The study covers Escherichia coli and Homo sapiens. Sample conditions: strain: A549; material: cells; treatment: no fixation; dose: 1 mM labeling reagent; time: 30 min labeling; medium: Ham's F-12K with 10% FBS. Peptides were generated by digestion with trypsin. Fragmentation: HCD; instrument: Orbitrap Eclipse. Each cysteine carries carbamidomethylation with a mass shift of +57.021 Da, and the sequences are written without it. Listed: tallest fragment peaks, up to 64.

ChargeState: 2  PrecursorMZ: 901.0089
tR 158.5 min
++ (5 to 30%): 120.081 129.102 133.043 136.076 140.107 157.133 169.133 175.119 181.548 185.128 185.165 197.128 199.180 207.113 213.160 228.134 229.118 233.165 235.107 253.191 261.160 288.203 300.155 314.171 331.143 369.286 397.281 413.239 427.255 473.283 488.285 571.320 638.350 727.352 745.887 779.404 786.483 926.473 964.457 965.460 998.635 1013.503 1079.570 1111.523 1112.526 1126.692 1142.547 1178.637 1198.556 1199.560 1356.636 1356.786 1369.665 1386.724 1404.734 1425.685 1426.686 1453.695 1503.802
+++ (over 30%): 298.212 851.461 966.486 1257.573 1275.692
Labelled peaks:
ion	m/z
y11	1275.692
b3	298.212
y8	966.486
y7	851.461
b2	185.128
y12	1404.734
y9	1079.570
y1	175.119
a2	157.133
y11^2+	638.350
b4	397.281
y13	1503.802
Y immonium	136.076
y12-18	1386.724
internal LLAE	427.255
internal LAE	314.171
a4	369.286
y10	1178.637
y4	488.285
Assignment: ALLVEPVIN[+0.9840]SYLLAER
Certainty: firm, 99%
Other contenders: -
Molecular formula: C83H137N19O25
Theoretical neutral mass: 1800.0033 Da
Explained intensity: 42%
Protein: Protein-glutamine gamma-glutamyltransferase 2 (TGM2, P21980)
Position in protein: 565-580
Protein's organism: Homo sapiens
Neutral mass: 1800.003 Da